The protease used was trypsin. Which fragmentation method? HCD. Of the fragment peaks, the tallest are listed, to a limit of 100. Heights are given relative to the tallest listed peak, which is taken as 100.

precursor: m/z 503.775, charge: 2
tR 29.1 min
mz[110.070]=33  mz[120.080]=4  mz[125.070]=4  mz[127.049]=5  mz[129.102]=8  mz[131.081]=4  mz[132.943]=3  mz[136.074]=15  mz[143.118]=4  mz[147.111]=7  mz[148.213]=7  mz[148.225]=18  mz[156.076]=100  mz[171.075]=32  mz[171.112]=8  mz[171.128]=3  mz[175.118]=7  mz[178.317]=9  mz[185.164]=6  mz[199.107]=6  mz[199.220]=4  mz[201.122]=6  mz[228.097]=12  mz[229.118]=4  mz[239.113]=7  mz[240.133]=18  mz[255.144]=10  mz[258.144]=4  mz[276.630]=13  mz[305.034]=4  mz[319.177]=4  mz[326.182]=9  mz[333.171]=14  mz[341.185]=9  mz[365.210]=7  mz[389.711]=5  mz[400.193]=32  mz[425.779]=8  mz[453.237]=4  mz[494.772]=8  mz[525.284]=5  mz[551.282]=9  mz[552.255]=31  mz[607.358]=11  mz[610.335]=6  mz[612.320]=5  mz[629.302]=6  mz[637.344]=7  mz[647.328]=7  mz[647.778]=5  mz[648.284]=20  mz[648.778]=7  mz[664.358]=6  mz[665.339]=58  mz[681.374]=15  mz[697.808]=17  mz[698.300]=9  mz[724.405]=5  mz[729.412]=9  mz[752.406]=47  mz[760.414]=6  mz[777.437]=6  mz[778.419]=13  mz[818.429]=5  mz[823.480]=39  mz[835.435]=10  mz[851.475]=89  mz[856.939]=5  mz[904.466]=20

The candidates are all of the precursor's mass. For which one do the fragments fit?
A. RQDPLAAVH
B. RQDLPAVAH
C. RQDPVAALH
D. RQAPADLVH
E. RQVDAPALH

A, peptide RQDPLAAVH. b and y ions matched in the spectrum: 10 for A, 8 for B, 4 for C, 5 for D and 2 for E.

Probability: 95%
Fragment annotation:
156.076	y(1)
255.144	y(2)
326.182	y(3)
607.358	y(6)
400.193	b(3)
610.335	b(5)
681.374	b(6)
341.185	b(6)++
752.406	b(7)
851.475	b(8)
823.480	a(8)
494.772	parent-H2O++
110.070	imm(H)